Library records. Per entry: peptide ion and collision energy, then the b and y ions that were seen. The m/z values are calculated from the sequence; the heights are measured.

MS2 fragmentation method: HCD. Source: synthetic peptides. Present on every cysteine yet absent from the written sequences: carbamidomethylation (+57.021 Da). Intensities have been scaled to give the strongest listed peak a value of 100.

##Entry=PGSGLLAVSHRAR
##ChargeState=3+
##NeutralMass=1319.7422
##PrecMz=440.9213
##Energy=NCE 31
| Ion m/z | RelativeIntensity (%) | Annotation |
| ----- | ----- | ----- |
| 155.081 | 12 | b2 |
| 175.119 | 11 | y1 |
| 242.114 | 1 | b3 |
| 246.156 | 2 | y2 |
| 299.135 | 1 | b4 |
| 313.678 | 2 | y5 2+ |
| 363.212 | 1 | y6 2+ |
| 398.730 | 7 | y7 2+ |
| 455.272 | 11 | y8 2+ |
| 511.815 | 5 | y9 2+ |
| 538.304 | 1 | b11 2+ |
| 540.325 | 13 | y10 2+ |
| 583.841 | 31 | y11 2+ |
| 612.352 | 100 | y12 2+ |
| 626.348 | 4 | y5 |
| 796.454 | 4 | y7 |
END

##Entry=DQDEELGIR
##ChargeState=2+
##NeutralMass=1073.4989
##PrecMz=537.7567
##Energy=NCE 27
| Ion m/z | RelativeIntensity (%) | Annotation |
| ----- | ----- | ----- |
| 175.119 | 12 | y1 |
| 244.093 | 42 | b2 |
| 288.203 | 4 | y2 |
| 345.224 | 39 | y3 |
| 359.120 | 12 | b3 |
| 416.214 | 1 | y7 2+ |
| 458.309 | 26 | y4 |
| 480.243 | 3 | y8 2+ |
| 488.162 | 3 | b4 |
| 587.351 | 26 | y5 |
| 617.205 | 3 | b5 |
| 716.394 | 27 | y6 |
| 730.289 | 1 | b6 |
| 787.310 | 1 | b7 |
| 831.421 | 100 | y7 |
| 900.395 | 1 | b8 |
END

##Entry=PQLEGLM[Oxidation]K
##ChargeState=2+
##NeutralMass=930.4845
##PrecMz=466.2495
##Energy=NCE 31
| Ion m/z | RelativeIntensity (%) | Annotation |
| ----- | ----- | ----- |
| 147.113 | 55 | y1 |
| 226.119 | 100 | b2 |
| 294.148 | 21 | y2 |
| 297.152 | 6 | y5 2+ |
| 339.203 | 20 | b3 |
| 417.723 | 4 | y7 2+ |
| 464.254 | 28 | y4 |
| 468.245 | 12 | b4 |
| 525.267 | 11 | b5 |
| 593.296 | 29 | y5 |
| 638.351 | 18 | b6 |
| 706.380 | 69 | y6 |
| 834.439 | 38 | y7 |
END

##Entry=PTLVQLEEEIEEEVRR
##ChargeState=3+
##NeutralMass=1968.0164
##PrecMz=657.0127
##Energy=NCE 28
| Ion m/z | RelativeIntensity (%) | Annotation |
| ----- | ----- | ----- |
| 175.119 | 8 | y1 |
| 199.108 | 27 | b2 |
| 312.192 | 16 | b3 |
| 411.260 | 12 | b4 |
| 539.319 | 5 | b5 |
| 594.796 | 6 | y9 2+ |
| 659.318 | 12 | y10 2+ |
| 715.860 | 25 | y11 2+ |
| 779.889 | 65 | y12 2+ |
| 829.423 | 78 | y13 2+ |
| 885.965 | 100 | y14 2+ |
| 936.489 | 62 | y15 2+ |
END

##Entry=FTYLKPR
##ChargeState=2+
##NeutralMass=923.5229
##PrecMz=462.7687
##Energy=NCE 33
| Ion m/z | RelativeIntensity (%) | Annotation |
| ----- | ----- | ----- |
| 175.119 | 34 | y1 |
| 249.123 | 27 | b2 |
| 257.179 | 3 | y4 2+ |
| 272.172 | 32 | y2 |
| 338.711 | 61 | y5 2+ |
| 389.235 | 65 | y6 2+ |
| 400.267 | 50 | y3 |
| 412.187 | 6 | b3 |
| 513.351 | 78 | y4 |
| 676.414 | 100 | y5 |
| 777.462 | 29 | y6 |
END

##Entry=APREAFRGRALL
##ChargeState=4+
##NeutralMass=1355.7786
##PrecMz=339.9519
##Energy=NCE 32
| Ion m/z | RelativeIntensity (%) | Annotation |
| ----- | ----- | ----- |
| 132.102 | 7 | y1 |
| 227.624 | 1 | b4 2+ |
| 245.186 | 1 | y2 |
| 347.862 | 5 | b9 3+ |
| 371.541 | 1 | b10 3+ |
| 396.904 | 8 | y10 3+ |
| 416.761 | 2 | y7 2+ |
| 429.254 | 100 | y11 3+ |
| 452.280 | 5 | y8 2+ |
| 454.241 | 4 | b4 |
| 516.801 | 7 | y9 2+ |
| 521.289 | 2 | b9 2+ |
| 529.346 | 7 | y5 |
END

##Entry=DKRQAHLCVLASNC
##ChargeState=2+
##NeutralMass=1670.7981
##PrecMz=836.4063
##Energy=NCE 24
| Ion m/z | RelativeIntensity (%) | Annotation |
| ----- | ----- | ----- |
| 179.048 | 19 | y1 |
| 293.091 | 26 | y2 |
| 380.123 | 27 | y3 |
| 400.230 | 3 | b3 |
| 451.161 | 27 | y4 |
| 505.253 | 8 | b8 2+ |
| 528.289 | 4 | b4 |
| 554.788 | 16 | b9 2+ |
| 564.245 | 28 | y5 |
| 599.326 | 16 | b5 |
| 611.330 | 48 | b10 2+ |
| 646.848 | 91 | b11 2+ |
| 663.313 | 9 | y6 |
| 690.364 | 43 | b12 2+ |
| 714.845 | 5 | y12 2+ |
| 736.385 | 22 | b6 |
| 747.386 | 91 | b13 2+ |
| 778.893 | 100 | y13 2+ |
| 823.344 | 16 | y7 |
| 849.469 | 34 | b7 |
| 936.428 | 9 | y8 |
| 1009.500 | 3 | b8 |
| 1073.487 | 10 | y9 |
| 1108.568 | 26 | b9 |
| 1144.524 | 2 | y10 |
| 1221.652 | 34 | b10 |
| 1292.689 | 22 | b11 |
| 1379.721 | 5 | b12 |
| 1493.764 | 3 | b13 |
END

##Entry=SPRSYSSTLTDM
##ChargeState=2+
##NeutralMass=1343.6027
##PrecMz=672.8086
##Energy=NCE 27
| Ion m/z | RelativeIntensity (%) | Annotation |
| ----- | ----- | ----- |
| 150.058 | 29 | y1 |
| 265.085 | 49 | y2 |
| 366.133 | 30 | y3 |
| 433.704 | 6 | b8 2+ |
| 490.246 | 12 | b9 2+ |
| 540.770 | 31 | b10 2+ |
| 580.265 | 8 | y5 |
| 591.289 | 11 | b5 |
| 598.283 | 15 | b11 2+ |
| 678.321 | 14 | b6 |
| 765.353 | 18 | b7 |
| 866.400 | 74 | b8 |
| 979.484 | 100 | b9 |
| 1080.532 | 51 | b10 |
| 1195.559 | 30 | b11 |
END